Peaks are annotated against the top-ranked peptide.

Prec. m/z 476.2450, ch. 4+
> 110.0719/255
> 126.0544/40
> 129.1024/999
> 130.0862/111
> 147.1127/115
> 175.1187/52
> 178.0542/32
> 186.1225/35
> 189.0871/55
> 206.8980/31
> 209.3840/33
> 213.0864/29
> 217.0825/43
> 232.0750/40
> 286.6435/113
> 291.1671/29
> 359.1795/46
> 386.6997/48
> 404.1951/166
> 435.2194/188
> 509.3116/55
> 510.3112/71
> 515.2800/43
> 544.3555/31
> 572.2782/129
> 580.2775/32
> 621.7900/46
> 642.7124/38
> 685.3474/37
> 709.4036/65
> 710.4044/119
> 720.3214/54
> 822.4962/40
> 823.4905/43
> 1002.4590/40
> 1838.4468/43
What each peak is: 147.11 -> y1 +K, 291.17 -> y3 +SG, 435.22 -> y5 +GS, 572.28 -> y6 +H, 286.64 -> y6^2+, 386.70 -> y8^2+ +SL, 515.28 -> b5, 129.10 -> y1-18, 130.09 -> y1-17, 186.12 -> y2-18, 621.79 -> y12-17^2+, 685.35 -> y13-18^2+, 110.07 -> imm H
Likeliest peptide: KESAVKQETESLHGSSGK (confidence 90%)
PTMs: none
Calculated monoisotopic mass: 1900.9490 Da
Backbone bonds with an ion: 6 of 17
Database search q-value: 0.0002
Species: Homo sapiens
Precursor neutral mass: 1900.951 Da
Order not fixed by the main ion series: K1-V5, K6-E10, S11-L12, G14-S15, S16-G17

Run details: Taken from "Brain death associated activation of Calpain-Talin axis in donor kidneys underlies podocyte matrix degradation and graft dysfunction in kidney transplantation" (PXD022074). Source organism: Homo sapiens. Sample conditions: run type: fraction series; material: kidney cortex biopsy, pooled; fraction: gel slice 07. Digestion protease: trypsin. The instrument was Q Exactive HF.